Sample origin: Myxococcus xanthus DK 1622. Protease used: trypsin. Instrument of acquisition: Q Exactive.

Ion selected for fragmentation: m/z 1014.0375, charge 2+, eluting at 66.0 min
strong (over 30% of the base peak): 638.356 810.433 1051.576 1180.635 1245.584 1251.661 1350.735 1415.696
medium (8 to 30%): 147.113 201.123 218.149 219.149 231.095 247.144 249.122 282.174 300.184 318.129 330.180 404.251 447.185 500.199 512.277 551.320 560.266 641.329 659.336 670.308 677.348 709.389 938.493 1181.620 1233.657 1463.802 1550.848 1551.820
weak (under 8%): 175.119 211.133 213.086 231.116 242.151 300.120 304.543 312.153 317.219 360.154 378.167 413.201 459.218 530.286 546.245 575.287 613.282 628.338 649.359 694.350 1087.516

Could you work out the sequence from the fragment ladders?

Converting the precursor at m/z 1014.0375 (2+) to neutral mass gives 2026.060 Da.

From the C-terminus, the y series, with water plus one proton (19.018) as its origin:
y1 147.113: +128.095 = K
y2 218.149: +71.036 = A
y3 317.219: +99.070 = V
y4 404.251: +87.032 = S
y5 551.320: +147.069 = F
y6 638.356: +87.036 = S
y7 709.389: +71.033 = A
y8 810.433: +101.044 = T
y9 938.493: +128.060 = Q
y10 1051.576: +113.083 = L/I
y11 1180.635: +129.059 = E
y12 1251.661: +71.026 = A
y13 1350.735: +99.074 = V
y14 1463.802: +113.067 = L/I
y15 1550.848: +87.046 = S
The whole peptide (MH+) lies 476.22 above the last y ion, matching a gap of unknown composition

b ions read from the N-terminal end; the starting point is a proton (1.007):
b2 247.144: +246.137 = a gap that may be F + V (this step gives no order)
b(n) 677.348: +430.204 = a gap of unknown composition

Between the cleavages of b 247.144 and y 1550.848, by the precursor mass: 230.08 = a gap that may be E + T (this step gives no order)

What the steps support is [gap 246.137][gap 230.08]SLVAELQTASFSVAK; they leave the rest open. Any L could be I.

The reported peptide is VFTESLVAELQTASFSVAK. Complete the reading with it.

VF weighs 246.137, for the gap of 246.137.
TE weighs 230.090, for the gap of 230.08.
Total: 2026.062 Da calculated, 2026.060 Da from the precursor.

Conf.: almost certain, 99%
Labelled peaks:
147.113,y1
201.123,y2-NH3
218.149,y2
219.149,a2
242.151,internal LQ
247.144,b2
249.122,internal FT
300.120,internal TES-H2O
317.219,y3
318.129,internal TES
330.180,b3-H2O
360.154,internal FTE-H2O
378.167,internal FTE
404.251,y4
459.218,b4-H2O
551.320,y5
638.356,y6
649.359,a6
659.336,b6-H2O
677.348,b6
709.389,y7
810.433,y8
938.493,y9
1051.576,y10
1180.635,y11
1233.657,y12-H2O
1251.661,y12
1350.735,y13
1463.802,y14
1550.848,y15